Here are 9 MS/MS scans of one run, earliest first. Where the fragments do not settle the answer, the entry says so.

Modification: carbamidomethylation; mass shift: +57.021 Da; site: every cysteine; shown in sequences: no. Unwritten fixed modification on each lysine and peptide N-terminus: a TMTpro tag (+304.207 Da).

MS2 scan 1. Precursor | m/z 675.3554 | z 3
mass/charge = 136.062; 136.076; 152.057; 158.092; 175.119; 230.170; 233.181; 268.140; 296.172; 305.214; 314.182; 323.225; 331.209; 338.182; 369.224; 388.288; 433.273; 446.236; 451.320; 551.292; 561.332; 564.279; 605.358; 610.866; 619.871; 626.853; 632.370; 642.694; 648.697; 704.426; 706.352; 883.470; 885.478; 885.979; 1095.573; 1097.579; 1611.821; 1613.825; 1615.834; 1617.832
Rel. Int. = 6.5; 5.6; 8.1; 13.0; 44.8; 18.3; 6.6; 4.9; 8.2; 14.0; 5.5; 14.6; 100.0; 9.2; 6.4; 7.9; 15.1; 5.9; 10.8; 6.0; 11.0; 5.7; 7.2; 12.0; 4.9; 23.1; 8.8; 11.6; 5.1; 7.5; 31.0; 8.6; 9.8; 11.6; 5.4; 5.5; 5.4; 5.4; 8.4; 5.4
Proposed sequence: QQASKSPY(+79.97)N(+0.98)GVR, 45%
Observed mass: 2023.044 Da
Labelled peaks:
- imm Y, 136.08
- y_1-NH3, 158.09
- y_1, 175.12
- cleaved tag, 305.21
- y_3-NH3, 314.18
- y_3, 331.21
- b_1, 433.27
- y_4, 446.24
- b_2, 561.33
- b_6-H2O++, 610.87
- b_6++, 619.87
- b_3, 632.37
- p-H3PO4+++, 642.69
- int. SKSP, 704.43

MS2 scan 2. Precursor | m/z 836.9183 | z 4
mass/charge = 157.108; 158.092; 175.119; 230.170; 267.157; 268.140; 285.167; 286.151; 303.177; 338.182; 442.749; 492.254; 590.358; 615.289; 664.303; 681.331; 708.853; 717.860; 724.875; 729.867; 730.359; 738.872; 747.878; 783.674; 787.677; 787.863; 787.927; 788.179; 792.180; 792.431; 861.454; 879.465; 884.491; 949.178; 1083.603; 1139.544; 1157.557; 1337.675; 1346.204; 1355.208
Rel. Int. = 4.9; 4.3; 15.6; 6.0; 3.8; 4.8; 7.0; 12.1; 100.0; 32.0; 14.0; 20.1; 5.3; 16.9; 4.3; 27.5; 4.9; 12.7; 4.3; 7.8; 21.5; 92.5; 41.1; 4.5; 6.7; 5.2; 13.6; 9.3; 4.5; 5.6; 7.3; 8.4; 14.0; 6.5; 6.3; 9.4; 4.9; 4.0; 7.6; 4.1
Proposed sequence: ERPQS(+79.97)PGKQESPGIT(+79.97)PPRTNDQR with an M+1 precursor, 30%; alternatively ERPQS(+79.97)PGKQES(+79.97)PGITPPRTNDQR with an M+1 precursor, 25%
Positional isomers that this scan does not fully resolve.
Observed mass: 3343.644 Da (M+1 peak)
Labelled peaks for the first candidate:
- y_1-H2O, 157.11
- y_1-NH3, 158.09
- y_1, 175.12
- y_2-H2O, 285.17
- y_2-NH3, 286.15
- y_2, 303.18
- b_5-H3PO4++, 442.75
- y_8++, 492.25
- b_2, 590.36
- y_5-H2O, 615.29
- int. PPRTND, 681.33
- b_5-H3PO4, 884.49

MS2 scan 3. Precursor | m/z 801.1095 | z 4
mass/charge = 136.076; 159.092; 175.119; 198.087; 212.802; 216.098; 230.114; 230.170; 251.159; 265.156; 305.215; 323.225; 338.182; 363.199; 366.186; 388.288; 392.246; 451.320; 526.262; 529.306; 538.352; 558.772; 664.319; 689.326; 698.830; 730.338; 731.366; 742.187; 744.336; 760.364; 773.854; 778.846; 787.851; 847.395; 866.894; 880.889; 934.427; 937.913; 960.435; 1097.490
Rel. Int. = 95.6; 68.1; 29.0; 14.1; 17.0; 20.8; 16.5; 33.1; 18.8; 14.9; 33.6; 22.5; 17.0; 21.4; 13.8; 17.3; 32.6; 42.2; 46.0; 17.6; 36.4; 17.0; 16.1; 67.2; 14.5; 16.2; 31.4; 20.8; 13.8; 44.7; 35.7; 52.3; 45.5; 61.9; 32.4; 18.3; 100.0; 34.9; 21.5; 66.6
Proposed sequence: SHSDNDRPNCSWNTQYSSAYYTSR with an M+1 precursor, 99%
Elemental formula: C128[13C]7H195N39[15N]2O48S; Organism: Mus musculus; Observed mass: 3200.409 Da (M+1 peak); Residues the ladder does not order: S3-D4, N5-D6, P8-N9, T14-Q15, T22-S23
Labelled peaks:
- imm Y, 136.08
- imm W, 159.09
- y_1, 175.12
- int. NT-H2O, 198.09
- int. NT, 216.10
- int. TQ, 230.11
- b_2++, 265.16
- cleaved tag, 305.22
- y_3, 363.20
- b_4++, 366.19
- b_1, 392.25
- y_4, 526.26
- b_2, 529.31
- b_7++, 558.77
- b_9++, 664.32
- y_5, 689.33
- b_4, 731.37
- b_10++, 744.34
- y_6, 760.36
- b_11-H2O++, 778.85
- b_11++, 787.85
- y_7, 847.40
- b_12++, 880.89
- y_8, 934.43
- b_13++, 937.91
- b_6, 960.44
- y_9, 1097.49

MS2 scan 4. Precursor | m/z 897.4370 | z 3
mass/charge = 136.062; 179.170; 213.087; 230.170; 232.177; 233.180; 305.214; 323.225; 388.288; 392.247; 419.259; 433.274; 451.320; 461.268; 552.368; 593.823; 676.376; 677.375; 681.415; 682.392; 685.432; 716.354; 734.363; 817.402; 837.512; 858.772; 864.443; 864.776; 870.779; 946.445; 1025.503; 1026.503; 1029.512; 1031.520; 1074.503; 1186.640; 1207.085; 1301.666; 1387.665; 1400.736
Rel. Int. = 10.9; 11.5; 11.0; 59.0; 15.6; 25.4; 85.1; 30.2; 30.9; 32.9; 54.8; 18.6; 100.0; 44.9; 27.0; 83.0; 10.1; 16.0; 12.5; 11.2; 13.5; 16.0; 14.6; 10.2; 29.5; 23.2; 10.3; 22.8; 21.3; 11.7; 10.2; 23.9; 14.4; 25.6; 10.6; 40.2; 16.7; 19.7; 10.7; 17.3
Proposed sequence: SS(+79.97)GSETEQVVDFSDRETK with an M+1 precursor, 50%; alternatively SSGS(+79.97)ETEQVVDFSDRETK with an M+1 precursor, 40%; alternatively SSGSET(+79.97)EQVVDFSDRETK with an M+1 precursor, 5%
Positional isomers that this scan does not fully resolve.
Organism: Mus musculus; Observed mass: 2689.289 Da (M+1 peak)
Labelled peaks for the first candidate:
- cleaved tag, 305.21
- b_1, 392.25
- y_4++, 419.26
- y_1, 451.32
- b_2-H3PO4, 461.27
- y_2, 552.37
- y_7++, 593.82
- y_3, 681.42
- b_5-H3PO4, 734.36
- y_4, 837.51
- p-H3PO4+++, 864.44
- p-H3PO4+++ M+1, 864.78
- y_7, 1186.64
- y_8, 1301.67
- y_9, 1400.74

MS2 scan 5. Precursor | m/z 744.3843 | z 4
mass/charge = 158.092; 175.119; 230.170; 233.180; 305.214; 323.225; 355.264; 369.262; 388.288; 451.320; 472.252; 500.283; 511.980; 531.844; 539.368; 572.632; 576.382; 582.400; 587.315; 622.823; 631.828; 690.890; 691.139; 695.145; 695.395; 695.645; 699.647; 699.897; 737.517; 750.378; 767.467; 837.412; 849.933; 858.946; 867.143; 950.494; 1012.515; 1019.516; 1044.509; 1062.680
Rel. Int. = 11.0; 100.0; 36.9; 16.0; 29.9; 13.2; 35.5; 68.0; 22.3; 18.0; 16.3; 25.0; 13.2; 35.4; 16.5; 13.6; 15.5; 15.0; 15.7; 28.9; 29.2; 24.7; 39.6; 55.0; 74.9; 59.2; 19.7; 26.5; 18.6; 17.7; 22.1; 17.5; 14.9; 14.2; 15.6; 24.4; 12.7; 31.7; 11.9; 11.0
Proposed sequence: KPIDSLRDS(+79.97)RS(+79.97)LSYSPVER with an M+1 precursor, 45%; alternatively KPIDS(+79.97)LRDSRS(+79.97)LSYSPVER with an M+1 precursor, 40%; alternatively KPIDS(+79.97)LRDS(+79.97)RSLSYSPVER with an M+1 precursor, 10%
Positional isomers that this scan does not fully resolve.
Organism: Mus musculus; Observed mass: 2973.508 Da (M+1 peak)
Labelled peaks for the first candidate:
- y_1-NH3, 158.09
- y_1, 175.12
- cleaved tag, 305.21
- b_1++, 369.26
- int. DSLR, 472.25
- y_4, 500.28
- b_8+++, 511.98
- b_4++, 531.84
- y_5, 587.32
- b_1, 737.52
- y_6, 750.38
- b_8++, 767.47
- y_7, 837.41
- y_8, 950.49
- b_11++, 1012.52
- y_9-H3PO4, 1019.52
- b_4, 1062.68

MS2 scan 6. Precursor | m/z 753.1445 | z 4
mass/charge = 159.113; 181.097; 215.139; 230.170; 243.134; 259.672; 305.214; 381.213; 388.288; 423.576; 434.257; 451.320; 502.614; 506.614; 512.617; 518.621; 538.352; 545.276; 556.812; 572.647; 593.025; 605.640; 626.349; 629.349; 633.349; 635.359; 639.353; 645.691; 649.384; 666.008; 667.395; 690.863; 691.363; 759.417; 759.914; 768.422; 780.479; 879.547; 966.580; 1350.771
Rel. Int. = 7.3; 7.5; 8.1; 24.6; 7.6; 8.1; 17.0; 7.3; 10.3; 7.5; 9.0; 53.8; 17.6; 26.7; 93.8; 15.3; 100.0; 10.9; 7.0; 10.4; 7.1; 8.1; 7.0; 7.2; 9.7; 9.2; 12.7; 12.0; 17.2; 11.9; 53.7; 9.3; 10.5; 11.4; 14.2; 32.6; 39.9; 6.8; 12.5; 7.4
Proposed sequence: GRLPNNSS(+79.97)RPST(+79.97)PTISVLESK with an M+1 precursor, 30%; alternatively GRLPNNS(+79.97)SRPST(+79.97)PTISVLESK with an M+1 precursor, 20%; alternatively GRLPNNSS(+79.97)RPS(+79.97)TPTISVLESK with an M+1 precursor, 15%; alternatively GRLPNNS(+79.97)SRPS(+79.97)TPTISVLESK with an M+1 precursor, 10%
Positional isomers that this scan does not fully resolve.
Observed mass: 3008.549 Da (M+1 peak)
Labelled peaks for the first candidate:
- b_2++, 259.67
- cleaved tag, 305.21
- y_1, 451.32
- y_2, 538.35
- b_8-H3PO4++, 556.81
- y_3-H2O, 649.38
- y_3, 667.40
- y_4, 780.48
- y_5, 879.55
- y_6, 966.58

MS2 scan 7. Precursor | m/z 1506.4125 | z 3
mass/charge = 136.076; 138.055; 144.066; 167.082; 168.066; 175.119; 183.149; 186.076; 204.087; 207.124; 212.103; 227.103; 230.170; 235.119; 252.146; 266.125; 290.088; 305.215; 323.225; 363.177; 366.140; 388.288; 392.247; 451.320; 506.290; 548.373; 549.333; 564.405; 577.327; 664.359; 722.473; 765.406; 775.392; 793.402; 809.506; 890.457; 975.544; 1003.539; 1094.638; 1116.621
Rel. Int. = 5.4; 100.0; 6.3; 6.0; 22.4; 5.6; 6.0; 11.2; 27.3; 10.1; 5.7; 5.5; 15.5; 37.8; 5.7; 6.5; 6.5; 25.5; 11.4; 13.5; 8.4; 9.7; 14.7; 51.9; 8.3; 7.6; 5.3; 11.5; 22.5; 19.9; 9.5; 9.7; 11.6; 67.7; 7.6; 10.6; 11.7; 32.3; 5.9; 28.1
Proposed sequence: SGGASEPLLPHQPSLETQLYCGQAEGGS(+79.97)EGPSTSGTLK with an M+1 precursor, 50%; alternatively SGGASEPLLPHQPS(+79.97)LETQLYCGQAEGGSEGPSTSGTLK with an M+1 precursor, 15%; alternatively SGGASEPLLPHQPSLET(+79.97)QLYCGQAEGGSEGPSTSGTLK with an M+1 precursor, 10%; alternatively SGGASEPLLPHQPSLETQLY(+79.97)CGQAEGGSEGPSTSGTLK with an M+1 precursor, 5%
Positional isomers that this scan does not fully resolve.
Observed mass: 4516.216 Da (M+1 peak)
Labelled peaks for the first candidate:
- imm Y, 136.08
- int. PH-CO, 207.12
- int. EP, 227.10
- int. PH, 235.12
- int. HQ, 266.13
- cleaved tag, 305.22
- int. PHQ, 363.18
- b_1, 392.25
- y_1, 451.32
- b_3, 506.29
- a_4, 549.33
- y_2, 564.41
- b_4, 577.33
- b_5, 664.36
- y_4, 722.47
- a_6, 765.41
- b_6-H2O, 775.39
- b_6, 793.40
- y_5, 809.51
- b_7, 890.46
- a_8, 975.54
- b_8, 1003.54
- y_8, 1094.64
- b_9, 1116.62

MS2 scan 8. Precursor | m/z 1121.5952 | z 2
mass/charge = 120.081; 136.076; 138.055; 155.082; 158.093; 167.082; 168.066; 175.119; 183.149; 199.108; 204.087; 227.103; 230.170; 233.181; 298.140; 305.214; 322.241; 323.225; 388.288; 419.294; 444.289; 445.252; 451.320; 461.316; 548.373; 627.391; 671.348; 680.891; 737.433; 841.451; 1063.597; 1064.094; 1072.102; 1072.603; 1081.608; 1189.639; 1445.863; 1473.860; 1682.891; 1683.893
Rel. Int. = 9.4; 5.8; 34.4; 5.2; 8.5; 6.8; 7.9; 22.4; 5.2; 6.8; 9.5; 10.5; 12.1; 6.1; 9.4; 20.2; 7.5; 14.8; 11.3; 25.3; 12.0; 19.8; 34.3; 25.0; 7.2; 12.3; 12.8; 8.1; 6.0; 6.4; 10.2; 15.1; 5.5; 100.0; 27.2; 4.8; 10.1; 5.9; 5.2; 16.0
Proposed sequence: RPS(+79.97)SLQSLFGLPEAAGAR with an M+1 precursor, 55%; alternatively RPSSLQS(+79.97)LFGLPEAAGAR with an M+1 precursor, 20%; alternatively RPSS(+79.97)LQSLFGLPEAAGAR with an M+1 precursor, 15%
Positional isomers that this scan does not fully resolve.
Organism: Mus musculus; Observed mass: 2241.176 Da (M+1 peak)
Labelled peaks for the first candidate:
- imm F, 120.08
- y_1-NH3, 158.09
- y_1, 175.12
- int. PEA, 298.14
- cleaved tag, 305.21
- y_5, 445.25
- b_1, 461.32
- b_3-H3PO4, 627.39
- y_7, 671.35
- y_9, 841.45
- p-H3PO4++, 1072.10
- p-H3PO4++ M+1, 1072.60
- y_17-H3PO4, 1682.89
- y_17-H3PO4 M+1, 1683.89

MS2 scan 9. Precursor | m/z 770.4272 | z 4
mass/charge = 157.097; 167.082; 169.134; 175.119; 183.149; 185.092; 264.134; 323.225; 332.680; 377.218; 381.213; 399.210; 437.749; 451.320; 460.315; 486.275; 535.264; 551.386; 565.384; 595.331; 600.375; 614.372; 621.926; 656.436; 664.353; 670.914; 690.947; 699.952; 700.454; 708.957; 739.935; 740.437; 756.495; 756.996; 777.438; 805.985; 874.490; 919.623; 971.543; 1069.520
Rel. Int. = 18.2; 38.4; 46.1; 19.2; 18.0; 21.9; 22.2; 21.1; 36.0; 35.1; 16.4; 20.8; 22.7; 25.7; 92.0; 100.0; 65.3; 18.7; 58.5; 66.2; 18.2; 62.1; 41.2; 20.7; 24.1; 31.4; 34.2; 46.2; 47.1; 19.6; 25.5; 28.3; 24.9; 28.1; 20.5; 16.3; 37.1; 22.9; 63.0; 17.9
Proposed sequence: KLS(+79.97)PLISSLPSPVPPLS(+79.97)PVHSR with an M+2 precursor, 99%
Elemental formula: C122[13C]14H230N30[15N]4O41P2; Organism: Mus musculus; Observed mass: 3077.680 Da (M+2 peak); Residues the ladder does not order: K1-L5, S7-V13, P14-S17, P18-V19, H20-S21
Labelled peaks:
- int. PS-CO, 157.10
- int. PS-H2O, 167.08
- y_1, 175.12
- int. PS, 185.09
- y_6-H3PO4++, 332.68
- int. PSPV, 381.21
- y_3, 399.21
- y_8-H3PO4++, 437.75
- b_3-H3PO4++, 460.32
- y_9-H3PO4++, 486.28
- y_9++, 535.26
- b_5-H3PO4++, 565.38
- y_5, 595.33
- b_5++, 614.37
- b_6-H3PO4++, 621.93
- y_6-H3PO4, 664.35
- b_6++, 670.91
- b_8-H3PO4++, 708.96
- y_7-H3PO4, 777.44
- y_8-H3PO4, 874.49
- b_3-H3PO4, 919.62
- y_9-H3PO4, 971.54
- y_9, 1069.52

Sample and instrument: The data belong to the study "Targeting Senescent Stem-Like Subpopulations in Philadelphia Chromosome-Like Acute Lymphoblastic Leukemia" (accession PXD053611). Sample species: Mus musculus. Cells were lysed, digested, desalted and labelled with TMT16, then pooled. The pool was separated by high-pH HPLC into 40 fractions concatenated to 20. Phosphopeptides were enriched with TiO2 and analysed on a Q Exactive HF. Conditions of this sample: run type: fraction series; material: leukemia cells from xenograft; health: CRLF2-rearranged Ph-like B-cell acute lymphoblastic leukemia; treatment: ruxolitinib in vivo; extract: TiO2 phosphopeptide enrichment; mixed channels: ruxolitinib 0, 3, 7, 28, 56 days in two xenograft models; fraction: 19. Digestion enzyme: trypsin. Acquisition details: instrument Q Exactive HF, fragmentation HCD.